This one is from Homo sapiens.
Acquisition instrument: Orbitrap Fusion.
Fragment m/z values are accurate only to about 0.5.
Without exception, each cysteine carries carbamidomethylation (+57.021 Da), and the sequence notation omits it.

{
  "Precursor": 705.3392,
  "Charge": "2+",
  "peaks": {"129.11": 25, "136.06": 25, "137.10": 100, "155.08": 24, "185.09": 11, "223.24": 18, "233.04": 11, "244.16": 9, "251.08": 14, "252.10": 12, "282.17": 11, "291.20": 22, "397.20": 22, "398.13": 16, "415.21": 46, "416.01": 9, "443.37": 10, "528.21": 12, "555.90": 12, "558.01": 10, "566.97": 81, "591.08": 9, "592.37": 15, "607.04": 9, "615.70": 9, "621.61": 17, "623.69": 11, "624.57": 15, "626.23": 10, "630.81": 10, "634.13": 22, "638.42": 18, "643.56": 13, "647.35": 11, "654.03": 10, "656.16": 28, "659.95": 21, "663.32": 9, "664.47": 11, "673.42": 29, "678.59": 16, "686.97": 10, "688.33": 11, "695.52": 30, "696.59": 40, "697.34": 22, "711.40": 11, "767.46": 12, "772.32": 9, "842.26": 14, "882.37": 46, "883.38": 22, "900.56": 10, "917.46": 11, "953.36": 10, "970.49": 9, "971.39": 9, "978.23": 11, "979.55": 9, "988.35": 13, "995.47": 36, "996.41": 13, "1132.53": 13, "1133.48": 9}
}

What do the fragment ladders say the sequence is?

For the precursor at m/z 705.3392 in charge state 2+, the neutral mass is 1408.664 Da.

y series, read from the C-terminus, starting from water plus a proton (19.018):
y 155.08: +136.06 = a stretch that the mass alone does not identify
y 291.20: +136.12 = a stretch that the mass alone does not identify
y 638.42: +347.22 = a stretch that the mass alone does not identify
y 767.46: +129.04 = E
y 882.37: +114.91 = D
y 995.47: +113.10 = L/I
y 1132.53: +137.06 = H
From: last y ion; to: whole peptide (MH+); difference: 277.14 = possibly N + Y

Stepping through the b ions from the N-terminus, beginning from a proton (1.007):
b 415.21: +414.20 = a stretch that the mass alone does not identify
b 528.21: +113.00 = L/I
b 772.32: +244.11 = possibly D + E, or F + P, or L/I + M, or M(+15.99) + P
b 988.35: +216.03 = possibly D + T, or E + S
From: last b ion; to: whole peptide (MH+ - H2O); difference: 403.31 = a stretch that the mass alone does not identify

Given the precursor mass, the b ion at 988.35 and the y ion at 291.20 break bonds that are 131.13 apart: M

Sequence with mass gaps: <277.14>HLDE<216.03>M<136.12><136.06>. L is written for L/I.

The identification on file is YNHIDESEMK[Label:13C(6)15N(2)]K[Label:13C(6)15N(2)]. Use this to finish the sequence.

YN weighs 277.106, for the gap of 277.14.
SE weighs 216.075, for the gap of 216.03.
K[Label:13C(6)15N(2)] weighs 136.109, for the gap of 136.12.
K[Label:13C(6)15N(2)] weighs 136.109, for the gap of 136.06.
Calculated mass 1408.663 Da; observed 1408.664 Da.

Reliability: 0.99
Peak annotations:
| m/z | ion |
|---|---|
| 137.10 | y_1-H2O |
| 155.08 | y_1 |
| 291.20 | y_2 |
| 397.20 | b_3-H2O |
| 415.21 | b_3 |
| 528.21 | b_4 |
| 566.97 | y_9++ |
| 626.23 | b_5-NH3 |
| 638.42 | y_5 |
| 696.59 | prec-H2O++ |
| 767.46 | y_6 |
| 772.32 | b_6 |
| 842.26 | b_7-NH3 |
| 882.37 | y_7 |
| 883.38 | y_7 M+1 |
| 971.39 | b_8-NH3 |
| 988.35 | b_8 |
| 995.47 | y_8 |
| 996.41 | y_8 M+1 |
| 1132.53 | y_9 |
| 1133.48 | y_9 M+1 |